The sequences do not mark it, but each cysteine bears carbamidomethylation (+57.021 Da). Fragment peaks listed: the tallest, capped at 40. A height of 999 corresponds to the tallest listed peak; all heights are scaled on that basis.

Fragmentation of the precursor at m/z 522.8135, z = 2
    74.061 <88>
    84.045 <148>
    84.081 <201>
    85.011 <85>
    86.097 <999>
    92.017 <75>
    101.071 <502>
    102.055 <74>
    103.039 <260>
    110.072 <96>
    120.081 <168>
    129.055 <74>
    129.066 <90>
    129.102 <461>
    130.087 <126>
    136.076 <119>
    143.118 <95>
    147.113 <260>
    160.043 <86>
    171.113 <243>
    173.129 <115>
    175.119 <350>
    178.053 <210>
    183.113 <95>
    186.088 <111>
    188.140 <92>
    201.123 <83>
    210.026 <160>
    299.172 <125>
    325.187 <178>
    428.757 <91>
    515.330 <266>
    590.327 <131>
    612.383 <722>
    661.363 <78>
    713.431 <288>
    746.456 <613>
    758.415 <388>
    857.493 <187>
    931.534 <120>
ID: IGQPVQFKK
Estimated confidence: 95%
Elemental formula: C49H81N13O12 | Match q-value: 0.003 | Organism: Saccharomyces cerevisiae | Precursor neutral mass: 1043.612 Da | Residues whose order the peaks leave open: P4-K8
Fragment matches: 84.045 is imm Q-NH3 | 84.081 is imm K-NH3 | 86.097 is imm L/I | 101.071 is imm Q | 120.081 is imm F | 129.102 is y1-H2O+ | 130.087 is y1-NH3+ | 143.118 is a2+ | 147.113 is y1+ | 171.113 is b2+ | 299.172 is b3+ | 325.187 is int(QPV) | 746.456 is y6+ | 857.493 is y7-NH3+ | 931.534 is y8+

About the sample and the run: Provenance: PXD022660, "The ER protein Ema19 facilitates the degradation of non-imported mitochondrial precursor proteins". The study covers Chlamydomonas reinhardtii and Saccharomyces cerevisiae. Yeast grown in full glucose medium, glass-bead lysis, GFP-Trap pull-down, on-bead trypsin digest, C18 stage tips; 30 cm C18 column, 90 min gradient, Q Exactive HF, data-dependent top15 HCD. Experimental condition: material: cell lysate; medium: full medium with 2% glucose; extract: GFP-Trap co-immunoprecipitation, on-bead tryptic digest. The sample was digested using trypsin. Instrument: Q Exactive HF. Charge deconvolution was applied to those fragments whose charge was readable.